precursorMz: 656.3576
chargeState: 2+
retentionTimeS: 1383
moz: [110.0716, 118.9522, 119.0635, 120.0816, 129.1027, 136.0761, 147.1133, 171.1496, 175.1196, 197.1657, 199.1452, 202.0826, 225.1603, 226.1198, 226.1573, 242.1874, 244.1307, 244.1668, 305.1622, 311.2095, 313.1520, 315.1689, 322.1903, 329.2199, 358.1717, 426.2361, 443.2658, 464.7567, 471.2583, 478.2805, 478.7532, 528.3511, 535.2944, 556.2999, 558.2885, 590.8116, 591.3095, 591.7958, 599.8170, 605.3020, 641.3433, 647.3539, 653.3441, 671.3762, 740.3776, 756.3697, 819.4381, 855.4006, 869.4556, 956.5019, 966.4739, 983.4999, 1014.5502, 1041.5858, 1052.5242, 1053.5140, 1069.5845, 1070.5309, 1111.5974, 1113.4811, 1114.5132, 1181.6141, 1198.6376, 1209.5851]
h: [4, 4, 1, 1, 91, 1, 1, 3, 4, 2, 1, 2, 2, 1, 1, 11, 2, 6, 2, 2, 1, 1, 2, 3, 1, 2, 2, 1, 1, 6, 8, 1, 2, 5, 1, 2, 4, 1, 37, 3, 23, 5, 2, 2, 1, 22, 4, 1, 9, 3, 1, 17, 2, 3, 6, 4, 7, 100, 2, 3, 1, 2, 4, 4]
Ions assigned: 1070.5309 -> y9 | 599.8170 -> y10 2+ | 641.3433 -> y5 | 756.3697 -> y6 | 983.4999 -> y8 | 242.1874 -> b2 | 869.4556 -> y7 | 1052.5242 -> y9-H2O | 478.2805 -> y4 | 647.3539 -> prec-H2O 2+ | 175.1196 -> y1 | 591.3095 -> y10-NH3 2+ | 1053.5140 -> y9-NH3 | 1198.6376 -> y10 | 329.2199 -> b3 | 590.8116 -> y10-H2O 2+ | 443.2658 -> b4 | 202.0826 -> internal SN | 225.1603 -> b2-NH3 | 322.1903 -> y2 | 305.1622 -> y2-NH3 | 311.2095 -> b3-H2O | 426.2361 -> b4-NH3 | 671.3762 -> b6 | 136.0761 -> immonium Y | 966.4739 -> y8-NH3 | 315.1689 -> internal SNI | 120.0816 -> immonium F
Call: IKSNIDYGVFR (0.99)
Modified residues: none; Calculated monoisotopic mass: 1310.6983 Da; Precursor mass error: +1.8 ppm; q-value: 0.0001; Measured neutral mass: 1310.701 Da; Order not shown by the fragments: G8-V9

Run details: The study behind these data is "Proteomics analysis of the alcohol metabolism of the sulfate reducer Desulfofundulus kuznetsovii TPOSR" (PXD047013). Taxonomy: Desulfofundulus sp. TPOSR. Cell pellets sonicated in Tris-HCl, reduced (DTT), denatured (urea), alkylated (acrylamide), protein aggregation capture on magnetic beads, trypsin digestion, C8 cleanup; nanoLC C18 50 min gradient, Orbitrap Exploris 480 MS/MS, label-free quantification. Experimental condition: strain: TPOSR (DSM 110707); genome: GCF_011393055.1; material: cells; treatment: lactate (20 mM) as electron donor; time: mid-exponential phase. The proteins underwent trypsin digestion. Mass spectrometer Orbitrap Exploris 480, fragmentation HCD.